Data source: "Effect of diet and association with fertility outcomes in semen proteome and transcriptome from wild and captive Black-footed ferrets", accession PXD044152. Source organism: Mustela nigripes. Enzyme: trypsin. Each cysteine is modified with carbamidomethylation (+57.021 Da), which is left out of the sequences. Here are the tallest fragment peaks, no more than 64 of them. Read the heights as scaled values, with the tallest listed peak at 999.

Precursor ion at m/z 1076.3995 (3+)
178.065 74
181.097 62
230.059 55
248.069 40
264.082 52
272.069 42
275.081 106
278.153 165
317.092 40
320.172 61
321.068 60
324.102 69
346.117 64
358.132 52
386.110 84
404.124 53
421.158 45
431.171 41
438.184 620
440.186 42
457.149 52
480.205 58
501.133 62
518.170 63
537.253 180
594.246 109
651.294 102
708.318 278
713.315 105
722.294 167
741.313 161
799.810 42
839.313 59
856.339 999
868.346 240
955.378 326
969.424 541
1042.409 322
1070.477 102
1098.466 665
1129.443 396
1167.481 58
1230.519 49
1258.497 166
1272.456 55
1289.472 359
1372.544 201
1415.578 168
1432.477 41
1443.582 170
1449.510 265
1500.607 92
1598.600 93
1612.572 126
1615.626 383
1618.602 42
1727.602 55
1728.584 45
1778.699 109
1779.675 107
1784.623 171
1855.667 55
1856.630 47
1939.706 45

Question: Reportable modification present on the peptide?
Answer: None.

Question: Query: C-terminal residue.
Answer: Lysine, K.

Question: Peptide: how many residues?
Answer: Its length is 26 residues.

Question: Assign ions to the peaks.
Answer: y2 +MK (278.153), y3 +C (438.184), y4 +V (537.253), y5 +N (651.294), y6 +G (708.318), y7 +C (868.346), y8 +S (955.378), y9 +S (1042.409), y10 +S (1129.443), y11 +C (1289.472), y12 +C (1449.510), y13 +Y (1612.572), y14 +D (1727.602), y15 +G (1784.623), y16 +A (1855.667), b2 +RY (320.172), b3 +C (480.205), b4 +N (594.246), b5 +F (741.313), b6 +D (856.339), b7 +I (969.424), b8 +E (1098.466), b9 +C (1258.497), b10 +N (1372.544), b11 +A (1443.582), b11++ (722.294), b12 +G (1500.607), b13 +D (1615.626), b14 +Y (1778.699), y3-NH3 (421.158), y11-NH3 (1272.456), y12-NH3 (1432.477), b6-NH3 (839.313), b13-NH3 (1598.600), b13-NH3++ (799.810), a5 (713.315), a8 (1070.477), a11 (1415.578), int(CS-H2O) (230.059), int(CS) (248.069), int(CN) (275.081), int(CC) (321.068), int(YC) (324.102), int(CNA) (346.117), int(ECN-H2O) (386.110), int(ECN) (404.124), int(CGNV) (431.171)

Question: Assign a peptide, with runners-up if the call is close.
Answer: RYCNFDIECNAGDYCCSSSCGNVCMK
P(correct): 99%

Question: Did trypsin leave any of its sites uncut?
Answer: 1, on the C-terminal side of R1.

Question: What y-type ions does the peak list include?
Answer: y2, y3, y4, y5, y6, y7, y8, y9, y10, y11, y12, y13, y14, y15 and y16.

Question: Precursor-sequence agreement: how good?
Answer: The computed m/z is 1076.4006; the error is therefore -1.0 ppm.